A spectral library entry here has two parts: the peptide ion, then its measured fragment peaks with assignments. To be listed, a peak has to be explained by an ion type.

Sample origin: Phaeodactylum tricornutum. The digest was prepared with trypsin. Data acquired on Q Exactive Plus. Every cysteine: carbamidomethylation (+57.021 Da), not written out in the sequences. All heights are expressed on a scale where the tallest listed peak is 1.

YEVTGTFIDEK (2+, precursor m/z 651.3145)
102.0551	0.067 = imm(E)
120.0805	0.124 = imm(F)
129.1020	0.147 = y(1)-18
130.0859	0.058 = y(1)-17
136.0752	1.000 = imm(Y)
147.1122	0.117 = y(1)
159.0761	0.027 = internal TG
173.1278	0.044 = internal VT-28
183.1123	0.026 = internal VT-18
201.1227	0.100 = internal VT
229.1150	0.024 = internal EV
233.1634	0.024 = internal FI-28
258.1435	0.091 = y(2)-18
261.1582	0.024 = internal FI
265.1172	0.688 = a(2)
276.1539	0.109 = y(2)
293.1119	0.643 = b(2)
376.1846	0.028 = internal FID
391.1809	0.134 = y(3)
407.1924	0.031 = internal TGTF
504.2657	0.095 = y(4)
734.3752	0.025 = y(6)-18
752.3804	0.038 = y(6)
809.3986	0.159 = y(7)
892.4340	0.029 = y(8)-18
910.4468	0.239 = y(8)
1009.5161	0.178 = y(9)
1138.5579	0.029 = y(10)
Confidence: near certain

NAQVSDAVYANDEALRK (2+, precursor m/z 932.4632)
129.1017	0.095 = y(1)-18
158.0918	0.075 = a(2)
186.0877	0.112 = b(2)
200.1021	0.102 = internal AQ
314.1436	0.755 = b(3)
616.3680	0.083 = y(5)
831.4024	0.091 = y(15)-17(2+)
845.4412	0.129 = y(7)
916.4769	0.368 = y(8)
1079.5405	0.684 = y(9)
1178.6008	0.328 = y(10)
1249.6517	0.314 = y(11)
1364.6680	0.146 = y(12)
1451.6987	1.000 = y(13)
1550.7727	0.404 = y(14)
Confidence: near certain